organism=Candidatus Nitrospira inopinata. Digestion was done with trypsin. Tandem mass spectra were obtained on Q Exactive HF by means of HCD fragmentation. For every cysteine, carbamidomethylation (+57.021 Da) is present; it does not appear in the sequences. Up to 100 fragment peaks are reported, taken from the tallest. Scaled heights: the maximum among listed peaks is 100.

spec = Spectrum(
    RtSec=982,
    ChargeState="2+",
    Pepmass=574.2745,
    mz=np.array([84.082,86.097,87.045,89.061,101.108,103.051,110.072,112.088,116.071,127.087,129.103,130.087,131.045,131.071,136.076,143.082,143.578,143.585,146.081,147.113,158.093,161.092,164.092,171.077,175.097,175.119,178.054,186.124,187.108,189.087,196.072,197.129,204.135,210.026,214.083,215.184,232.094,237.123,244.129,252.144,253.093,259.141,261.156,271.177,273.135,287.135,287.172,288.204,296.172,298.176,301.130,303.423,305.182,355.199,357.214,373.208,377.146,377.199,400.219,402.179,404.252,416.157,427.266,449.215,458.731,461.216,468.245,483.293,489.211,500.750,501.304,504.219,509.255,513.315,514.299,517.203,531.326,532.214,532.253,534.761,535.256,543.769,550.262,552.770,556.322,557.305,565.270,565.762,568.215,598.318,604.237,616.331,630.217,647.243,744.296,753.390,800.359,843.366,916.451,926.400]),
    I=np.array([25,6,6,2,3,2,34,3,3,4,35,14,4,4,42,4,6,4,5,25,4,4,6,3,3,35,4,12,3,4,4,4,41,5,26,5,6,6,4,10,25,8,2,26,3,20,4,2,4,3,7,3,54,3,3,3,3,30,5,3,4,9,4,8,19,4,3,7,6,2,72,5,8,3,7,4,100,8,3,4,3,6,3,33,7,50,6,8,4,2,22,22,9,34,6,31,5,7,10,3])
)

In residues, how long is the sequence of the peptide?
A total of 10 residues.

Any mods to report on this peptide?
Modified: yes (carbamylation on the N-terminus).

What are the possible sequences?
1. [Carbamyl]-STYHDPVTGK: 90%

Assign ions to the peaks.
501.304 [y5], 305.182 [y3], 136.076 [Y immonium], 204.135 [y2], 129.103 [y1-H2O], 110.072 [H immonium], 647.243 [b5], 753.390 [y7], 377.199 [y7 2+], 214.083 [b2-H2O], 147.113 [y1], 84.082 [K-NH3 immonium], 253.093 [HD internal], 616.331 [y6], 458.731 [y8 2+], 130.087 [y1-NH3], 186.124 [y2-H2O], 916.451 [y8], 416.157 [YHD internal], 565.762 [parent-NH3 2+], 509.255 [y9 2+], 449.215 [HDPV internal], 532.214 [b4], 301.130 [YH internal], 843.366 [b7], 483.293 [y5-H2O], 565.270 [parent-H2O 2+], 232.094 [b2], 744.296 [b6], 504.219 [a4], 287.172 [y3-H2O], 517.203 [TYHD internal], 404.252 [y4], 131.045 [b1], 197.129 [PV internal], 298.176 [PVT internal], 187.108 [y2-NH3], 926.400 [b8-H2O], 377.146 [b3-H2O], 101.108 [K immonium], 273.135 [YH-CO internal], 355.199 [PVTG internal], 402.179 [TYH internal], 103.051 [a1], 598.318 [y6-H2O]